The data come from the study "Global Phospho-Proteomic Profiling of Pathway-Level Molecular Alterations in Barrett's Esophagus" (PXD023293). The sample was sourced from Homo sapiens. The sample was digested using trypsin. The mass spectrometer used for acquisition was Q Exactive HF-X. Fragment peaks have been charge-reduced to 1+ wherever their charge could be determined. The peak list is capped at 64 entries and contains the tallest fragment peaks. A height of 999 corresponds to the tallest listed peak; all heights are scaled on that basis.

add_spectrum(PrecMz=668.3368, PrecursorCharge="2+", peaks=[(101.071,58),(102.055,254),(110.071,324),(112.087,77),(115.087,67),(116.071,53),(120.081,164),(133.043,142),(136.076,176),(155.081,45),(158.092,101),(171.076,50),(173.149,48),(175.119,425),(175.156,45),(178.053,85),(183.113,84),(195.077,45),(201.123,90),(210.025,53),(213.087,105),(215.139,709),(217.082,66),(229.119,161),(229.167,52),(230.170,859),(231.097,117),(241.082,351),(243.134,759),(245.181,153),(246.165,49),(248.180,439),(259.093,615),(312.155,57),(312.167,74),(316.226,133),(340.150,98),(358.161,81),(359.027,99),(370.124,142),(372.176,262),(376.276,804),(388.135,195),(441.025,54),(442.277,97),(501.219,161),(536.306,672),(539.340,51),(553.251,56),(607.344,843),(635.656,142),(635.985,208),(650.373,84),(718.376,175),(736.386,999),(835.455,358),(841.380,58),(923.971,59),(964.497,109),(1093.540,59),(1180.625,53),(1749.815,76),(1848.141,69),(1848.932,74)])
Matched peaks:
376.28,y1
536.31,y2
607.34,y3
736.39,y4
835.46,y5
964.50,y6
1093.54,y7
243.13,b2
372.18,b3
501.22,b4
718.38,y4-H2O
215.14,a2
201.12,internal EV-CO
229.12,internal EV
231.10,internal EE-CO
241.08,internal EE-H2O
259.09,internal EE
340.15,internal EEV-H2O
358.16,internal EEV
370.12,internal EEE-H2O
388.14,internal EEE
102.06,immonium E
133.04,immonium C(cam)
230.17,cleaved tag
Sequence: LEEEVEAC(cam)K(tmt)
Estimated probability: 0.99
Other candidates: nothing close
Elemental formula: C53[13C]4H95N12[15N]O21S | Monoisotopic mass: 1334.6591 Da | Precursor error: -0.0 ppm | Bonds covered: 7 of 8 | Species: Homo sapiens | Precursor neutral mass: 1334.659 Da | Residues the ladder does not order: L1-E2